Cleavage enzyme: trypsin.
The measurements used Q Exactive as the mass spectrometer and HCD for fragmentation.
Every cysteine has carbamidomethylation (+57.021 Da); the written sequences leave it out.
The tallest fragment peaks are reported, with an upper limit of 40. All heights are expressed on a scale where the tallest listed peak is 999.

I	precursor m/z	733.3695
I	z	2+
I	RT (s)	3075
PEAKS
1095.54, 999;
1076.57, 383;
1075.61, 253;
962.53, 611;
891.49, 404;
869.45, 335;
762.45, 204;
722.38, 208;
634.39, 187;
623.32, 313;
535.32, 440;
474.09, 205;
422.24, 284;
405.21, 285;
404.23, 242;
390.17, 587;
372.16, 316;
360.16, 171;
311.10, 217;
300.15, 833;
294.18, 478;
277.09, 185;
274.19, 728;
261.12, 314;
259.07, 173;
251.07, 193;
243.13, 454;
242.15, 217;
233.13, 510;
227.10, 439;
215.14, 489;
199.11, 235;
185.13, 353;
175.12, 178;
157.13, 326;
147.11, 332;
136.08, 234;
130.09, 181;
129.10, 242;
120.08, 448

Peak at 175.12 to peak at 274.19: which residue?
Gap 99.07: valine (V), residue mass 99.07.

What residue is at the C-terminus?
R = arginine.

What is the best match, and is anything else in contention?
LADAPEFVFSDVR
Certainty: 99%

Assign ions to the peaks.
immonium F (120.08), a2 (157.13), y1 (175.12), b2 (185.13), y2 (274.19), b3 (300.15), y5 (623.32), y6 (722.38), y7 (869.45), y9 (1095.54)

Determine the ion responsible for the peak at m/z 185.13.
At m/z 185.13 the ion is b2, which denotes the first 2 residues (LA), charge 1+.

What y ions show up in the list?
y1, y2, y5, y6, y7 and y9.

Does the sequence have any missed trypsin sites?
Zero.

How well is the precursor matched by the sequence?
The theoretical value, m/z 733.3697, yields a relative error of -0.3 ppm.